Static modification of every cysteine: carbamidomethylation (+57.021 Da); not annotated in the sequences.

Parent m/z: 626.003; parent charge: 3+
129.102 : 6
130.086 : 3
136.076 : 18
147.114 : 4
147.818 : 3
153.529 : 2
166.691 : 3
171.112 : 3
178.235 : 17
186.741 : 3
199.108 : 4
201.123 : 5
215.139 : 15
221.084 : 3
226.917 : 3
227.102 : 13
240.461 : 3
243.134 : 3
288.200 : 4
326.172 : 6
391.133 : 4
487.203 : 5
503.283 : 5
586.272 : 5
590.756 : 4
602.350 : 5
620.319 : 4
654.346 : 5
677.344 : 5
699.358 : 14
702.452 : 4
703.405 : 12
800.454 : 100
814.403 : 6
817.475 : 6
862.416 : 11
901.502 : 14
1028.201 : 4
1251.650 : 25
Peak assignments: 147.114 = y1 +K, 503.283 = y4 +EQV, 602.350 = y5 +V, 703.405 = y6 +T, 800.454 = y7 +P, 901.502 = y8 +T, 243.134 = b2 +LE, 487.203 = b4 +ED, 586.272 = b5 +V, 699.358 = b6 +L, 862.416 = b7 +Y, 129.102 = y1-H2O, 130.086 = y1-NH3, 215.139 = a2, 171.112 = internal TP-CO, 199.108 = internal TP, 201.123 = internal TV, 654.346 = internal PTVEQV, 136.076 = immonium Y
Candidates, best first:
1) LEEDVLYLTPTVEQVK - 99%
Theoretical neutral mass: 1874.9877 Da
Share of listed intensity explained: 66%
Cleavages seen: 11 of 15
Protein: Cytochrome b-c1 complex subunit 7 (LOC113502006, A0A7E5WG99)
Taxon: Trichoplusia ni
Neutral mass: 1874.987 Da
Residues whose order the peaks leave open: L1-E2, E3-D4, E13-V15

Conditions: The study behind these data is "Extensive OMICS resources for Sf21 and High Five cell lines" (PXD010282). The study covers Spodoptera frugiperda and Trichoplusia ni. Digested with trypsin. Fragments with a clear isotope pattern were recalculated as singly charged ions.